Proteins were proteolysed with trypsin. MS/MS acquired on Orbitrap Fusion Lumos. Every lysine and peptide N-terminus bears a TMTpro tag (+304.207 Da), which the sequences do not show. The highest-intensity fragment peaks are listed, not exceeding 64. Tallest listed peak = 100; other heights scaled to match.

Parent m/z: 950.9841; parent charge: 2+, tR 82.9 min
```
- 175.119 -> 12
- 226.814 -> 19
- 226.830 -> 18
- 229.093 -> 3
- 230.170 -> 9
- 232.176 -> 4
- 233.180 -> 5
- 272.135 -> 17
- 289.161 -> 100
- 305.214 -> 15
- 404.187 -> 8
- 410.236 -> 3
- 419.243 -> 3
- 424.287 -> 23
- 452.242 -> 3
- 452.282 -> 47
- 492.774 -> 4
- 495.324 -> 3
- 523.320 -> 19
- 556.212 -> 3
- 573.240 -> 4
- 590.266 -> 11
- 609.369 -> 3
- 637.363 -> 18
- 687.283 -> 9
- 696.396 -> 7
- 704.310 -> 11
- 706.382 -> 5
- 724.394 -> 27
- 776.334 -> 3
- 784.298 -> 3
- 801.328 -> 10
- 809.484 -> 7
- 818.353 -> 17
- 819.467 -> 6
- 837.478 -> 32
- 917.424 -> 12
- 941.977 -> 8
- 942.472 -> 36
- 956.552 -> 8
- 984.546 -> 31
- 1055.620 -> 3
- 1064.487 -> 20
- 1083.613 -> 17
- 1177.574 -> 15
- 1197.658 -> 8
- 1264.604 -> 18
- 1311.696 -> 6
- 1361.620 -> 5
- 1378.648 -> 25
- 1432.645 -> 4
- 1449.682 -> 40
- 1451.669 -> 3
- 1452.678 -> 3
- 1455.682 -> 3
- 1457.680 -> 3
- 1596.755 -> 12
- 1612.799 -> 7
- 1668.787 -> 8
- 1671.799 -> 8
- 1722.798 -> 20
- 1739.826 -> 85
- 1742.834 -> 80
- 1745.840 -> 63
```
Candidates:
#1 FANSLFVNNWDNR (99%)
Mods: only the fixed ones
Chemical formula: C80[13C]7H126N22[15N]2O24
Theoretical neutral mass: 1899.9552 Da
Precursor mass error: -0.8 ppm
Backbone bonds with an ion: 12 of 12
Neutral mass: 1899.954 Da
Residues the ladder does not order: none
Fragment assignments:
- y1, 175.119
- y2, 289.161
- y3, 404.187
- y4, 590.266
- y5, 704.310
- y6, 818.353
- y7, 917.424
- y8, 1064.487
- y9, 1177.574
- y10, 1264.604
- y11, 1378.648
- y12, 1449.682
- b1, 452.282
- b2, 523.320
- b3, 637.363
- b4, 724.394
- b5, 837.478
- b6, 984.546
- b7, 1083.613
- b8, 1197.658
- b9, 1311.696
- b11, 1612.799
- y2-17, 272.135
- y4-17, 573.240
- y5-17, 687.283
- y6-17, 801.328
- y11-17, 1361.620
- b4-18, 706.382
- b5-18, 819.467
- a1, 424.287
- a2, 495.324
- a3, 609.369
- a4, 696.396
- a5, 809.484
- a6, 956.552
- a7, 1055.620
- parent-18^2+, 941.977
- parent-17^2+, 942.472
- int. NN, 229.093
- intact tag, 305.214